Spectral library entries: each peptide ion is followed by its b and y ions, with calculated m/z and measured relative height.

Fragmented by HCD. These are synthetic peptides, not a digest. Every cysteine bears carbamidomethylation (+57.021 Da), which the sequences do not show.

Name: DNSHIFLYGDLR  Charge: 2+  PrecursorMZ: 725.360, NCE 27
175.119 5 y1
230.077 5 b2
288.203 93 y2
403.230 2 y3
454.168 54 b4
460.251 13 y4
610.825 16 y10++
623.315 24 y5
667.846 16 y11++
714.321 21 b6
736.399 25 y6
827.405 19 b7
883.467 100 y7
990.468 8 b8
996.551 48 y8
1047.489 2 b9
1133.610 6 y9
1162.516 30 b10
1220.642 2 y10

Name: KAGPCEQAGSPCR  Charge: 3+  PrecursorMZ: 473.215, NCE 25
175.119 2 y1
200.139 8 b2
216.605 22 y3++
257.161 4 b3
257.626 4 b5++
260.121 5 y4++
288.632 2 y5++
322.147 9 b6++
324.150 1 y6++
335.150 2 y2
354.214 3 b4
386.176 19 b7++
388.179 1 y7++
421.695 11 b8++
432.202 60 y3
450.206 3 b9++
493.722 4 b10++
514.244 20 b5
519.234 21 y4
576.256 100 y5
581.242 3 y10++
609.753 3 y11++
643.287 21 b6
647.293 52 y6
771.345 23 b7
775.352 5 y7
842.383 7 b8
899.404 3 b9
986.436 2 b10

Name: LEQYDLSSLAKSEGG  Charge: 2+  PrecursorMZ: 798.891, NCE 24
133.061 7 y2
243.134 60 b2
349.135 18 y4
371.193 75 b3
477.230 58 y5
534.256 17 b4
548.267 62 y6
649.283 31 b5
661.352 23 y7
668.343 16 b12++
677.828 46 y13++
732.864 31 b13++
748.384 52 y8
761.375 23 b14++
762.367 35 b6
835.416 100 y9
849.399 15 b7
948.500 43 y10
1049.515 17 b9
1063.527 56 y11
1120.552 17 b10
1226.590 54 y12
1354.649 23 y13

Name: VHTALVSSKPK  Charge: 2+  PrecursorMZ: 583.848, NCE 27
147.113 2 y1
237.135 94 b2
244.166 30 y2
338.182 19 b3
409.219 8 b4
459.293 2 y4
510.795 2 b10++
522.303 13 b5
534.314 44 y10++
546.325 13 y5
621.372 10 b6
645.393 16 y6
758.477 16 y7
829.514 29 y8
923.531 11 b9
930.562 100 y9

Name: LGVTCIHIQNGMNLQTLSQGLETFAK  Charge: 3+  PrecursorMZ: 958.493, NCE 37
147.113 34 y1
171.113 37 b2
183.113 17 y3++
218.150 51 y2
270.181 15 b3
365.218 42 y3
371.229 11 b4
466.266 74 y4
511.776 8 b9++
531.260 17 b5
595.309 58 y5
597.308 35 b11++
644.344 20 b6
708.393 17 y6
719.850 28 b13++
765.414 77 y7
776.392 25 b14++
781.403 86 b7
840.421 20 b15++
893.473 17 y8
894.487 62 b8
980.505 100 y9
1022.545 28 b9
1093.589 39 y10
1115.568 6 y20++
1136.588 13 b10
1193.609 22 b11
1194.636 70 y11
1322.695 15 y12
1324.650 17 b12
1438.693 25 b13
1551.777 14 b14

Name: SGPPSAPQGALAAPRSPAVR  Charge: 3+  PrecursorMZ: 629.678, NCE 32
175.119 7 y1
242.114 7 b3
339.166 3 b4
426.198 1 b5
497.235 5 b6
529.309 1 y5
583.344 5 y12++
647.373 4 y13++
695.899 99 y14++
731.418 20 y15++
774.934 31 y16++
823.460 100 y17++
871.987 3 y18++

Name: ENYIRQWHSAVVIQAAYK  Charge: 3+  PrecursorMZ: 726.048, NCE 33
147.113 44 y1
244.093 17 b2
310.176 53 y2
381.213 26 y3
407.156 9 b3
452.250 25 y4
564.273 46 b8++
580.309 21 y5
607.789 44 b9++
643.307 63 b10++
676.341 13 b5
692.841 100 b11++
742.376 94 b12++
792.461 35 y7
798.918 37 b13++
804.400 27 b6
828.952 5 y14++
862.947 38 b14++
885.494 7 y15++
891.530 32 y8
898.466 14 b15++
933.984 5 b16++
967.026 4 y16++
990.479 55 b7
1049.599 47 y10
1127.538 12 b8

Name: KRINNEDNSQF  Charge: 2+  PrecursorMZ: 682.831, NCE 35
166.086 33 y1
285.203 27 b2
294.145 26 y2
435.725 29 b7++
492.746 19 b8++
495.220 10 y4
512.330 13 b4
536.263 66 b9++
600.292 100 b10++
626.373 14 b5
755.416 40 b6
870.443 44 b7
984.486 38 b8
1071.518 27 b9

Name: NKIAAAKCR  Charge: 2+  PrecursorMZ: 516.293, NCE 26
175.119 4 y1
243.145 34 b2
356.229 37 b3
395.224 10 y7++
427.266 10 b4
459.271 15 y8++
463.245 5 y3
498.303 4 b5
534.282 5 y4
605.319 26 y5
676.356 100 y6
789.440 77 y7

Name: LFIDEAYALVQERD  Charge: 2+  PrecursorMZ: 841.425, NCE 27
134.045 5 y1
261.160 97 b2
290.146 11 y2
374.244 9 b3
419.188 24 y3
489.271 13 b4
547.247 48 y4
618.313 11 b5
646.315 53 y5
689.350 16 b6
711.349 8 y12++
759.400 63 y6
830.437 93 y7
852.414 12 b7
923.451 16 b8
993.500 100 y8
1036.535 13 b9
1064.537 68 y9
1193.580 32 y10
1308.607 74 y11
1421.691 41 y12